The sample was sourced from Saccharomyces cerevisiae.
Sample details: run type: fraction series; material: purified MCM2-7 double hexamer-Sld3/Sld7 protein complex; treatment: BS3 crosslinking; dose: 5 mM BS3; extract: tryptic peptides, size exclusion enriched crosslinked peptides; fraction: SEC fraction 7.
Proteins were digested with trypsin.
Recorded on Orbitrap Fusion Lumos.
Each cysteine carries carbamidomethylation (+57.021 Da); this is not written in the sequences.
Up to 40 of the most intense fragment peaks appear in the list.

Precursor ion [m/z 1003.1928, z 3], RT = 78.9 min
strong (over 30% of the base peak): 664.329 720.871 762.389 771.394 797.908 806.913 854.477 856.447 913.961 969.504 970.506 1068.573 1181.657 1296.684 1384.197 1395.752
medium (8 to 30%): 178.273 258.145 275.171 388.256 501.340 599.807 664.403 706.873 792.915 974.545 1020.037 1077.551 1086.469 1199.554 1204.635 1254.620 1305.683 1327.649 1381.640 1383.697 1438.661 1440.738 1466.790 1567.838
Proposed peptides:
#1 KIAEVDREGAEELTAVDIVDW[Trp->Kynurenin]YLLQK (90%)
Mods: oxidation to kynurenine on W21; Formula: C134H215N33O45; Precursor error: +0.5 ppm; Share of listed intensity explained: 87%; Bond coverage: 15 of 25; Residues whose order the peaks leave open: K1-I2, A3-E11, Q25-K26
Peak identities: {"y2 +QK": 275.171, "y3 +L": 388.256, "y4 +L": 501.340, "y5 +Y": 664.403, "y6 +W[Trp->Kynurenin]": 854.477, "y7 +D": 969.504, "y8 +V": 1068.573, "y9 +I": 1181.657, "y10 +D": 1296.684, "y11 +V": 1395.752, "y12 +A": 1466.790, "y13 +T": 1567.838, "y24++": 1383.697, "b11++": 599.807, "b12 +E": 1327.649, "b12++": 664.329, "b13 +L": 1440.738, "b13++": 720.871, "b14++ +T": 771.394, "b15++ +A": 806.913, "b16++ +V": 856.447, "b17++ +D": 913.961, "b18++ +I": 970.506, "b19++ +V": 1020.037, "b20++ +D": 1077.551, "y2-NH3": 258.145, "b14-H2O++": 762.389, "b15-H2O++": 797.908, "y24++ isotope": 1384.197}